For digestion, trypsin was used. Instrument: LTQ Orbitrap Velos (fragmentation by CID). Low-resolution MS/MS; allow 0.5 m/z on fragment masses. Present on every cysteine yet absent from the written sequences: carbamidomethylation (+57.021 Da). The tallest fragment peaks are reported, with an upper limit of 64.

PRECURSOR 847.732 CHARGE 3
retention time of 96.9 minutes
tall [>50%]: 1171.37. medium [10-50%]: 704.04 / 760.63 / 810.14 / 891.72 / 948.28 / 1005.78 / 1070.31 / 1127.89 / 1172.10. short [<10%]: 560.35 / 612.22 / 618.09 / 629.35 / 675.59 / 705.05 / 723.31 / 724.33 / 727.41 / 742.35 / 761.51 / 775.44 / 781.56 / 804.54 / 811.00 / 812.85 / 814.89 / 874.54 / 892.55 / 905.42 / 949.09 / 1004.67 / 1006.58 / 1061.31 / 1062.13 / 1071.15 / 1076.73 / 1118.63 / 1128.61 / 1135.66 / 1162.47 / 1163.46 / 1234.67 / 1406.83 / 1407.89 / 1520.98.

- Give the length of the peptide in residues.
  It contains 23 residues.

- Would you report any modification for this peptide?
  No, there is none to report.

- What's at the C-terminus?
  Residue: lysine (K).

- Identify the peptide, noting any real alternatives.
  SLSDEDLYVIGDSAAMFHNVTEK (99%)

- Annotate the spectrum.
  618.09 -> y11++ | 629.35 -> b6-H2O | 675.59 -> y12++ | 704.04 -> y13++ | 727.41 -> y6 | 742.35 -> b7-H2O | 760.63 -> y14++ | 810.14 -> y15++ | 891.72 -> y16++ | 948.28 -> y17++ | 1005.78 -> y18++ | 1070.31 -> y19++ | 1127.89 -> y20++ | 1171.37 -> y21++

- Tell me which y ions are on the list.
  y6, y11, y12, y13, y14, y15, y16, y17, y18, y19, y20 and y21.

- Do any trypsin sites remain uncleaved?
  Zero.

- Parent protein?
  NADH oxidase (NOxase) (nox, Q601A3, Mesomycoplasma hyopneumoniae), residues 273 to 295.

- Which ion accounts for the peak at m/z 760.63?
  The annotation at m/z 760.63 is y14++, which stands for the last 14 residues (IGDSAAMFHNVTEK), charge 2+.